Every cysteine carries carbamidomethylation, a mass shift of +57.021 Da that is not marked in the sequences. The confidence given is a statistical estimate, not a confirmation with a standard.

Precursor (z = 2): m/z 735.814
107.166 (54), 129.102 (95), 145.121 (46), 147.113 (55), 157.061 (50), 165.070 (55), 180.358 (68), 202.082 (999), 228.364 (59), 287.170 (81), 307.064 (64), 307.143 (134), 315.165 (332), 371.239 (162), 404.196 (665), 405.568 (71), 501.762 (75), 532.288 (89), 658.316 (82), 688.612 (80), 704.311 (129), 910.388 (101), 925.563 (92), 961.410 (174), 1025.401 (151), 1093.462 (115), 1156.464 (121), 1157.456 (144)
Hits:
1. SNIMDM[+15.9949]CAKPCK (confidence 95%)
Modifications: oxidation on M6 | Formula: C57H99N17O20S4 | Explained intensity: 62% | Bonds covered: 7 of 11 | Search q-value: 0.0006 | Residues whose order the peaks leave open: S1-N2, M4-D5, M6-A8
Assignments:
b2: 202.082
y3: 404.196
b3: 315.165
y2: 307.143
y9: 1156.464
y7: 910.388
y1-18: 129.102
y4: 532.288
a3: 287.170
y1: 147.113

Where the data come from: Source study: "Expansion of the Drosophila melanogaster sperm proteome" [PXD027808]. In terms of species, the sample is from Drosophila melanogaster. Sample conditions: strain: w1118; material: sperm from seminal vesicles; time: 7 days old; medium: cornmeal medium. Digestion was done with trypsin. Instrument for these spectra: Q Exactive.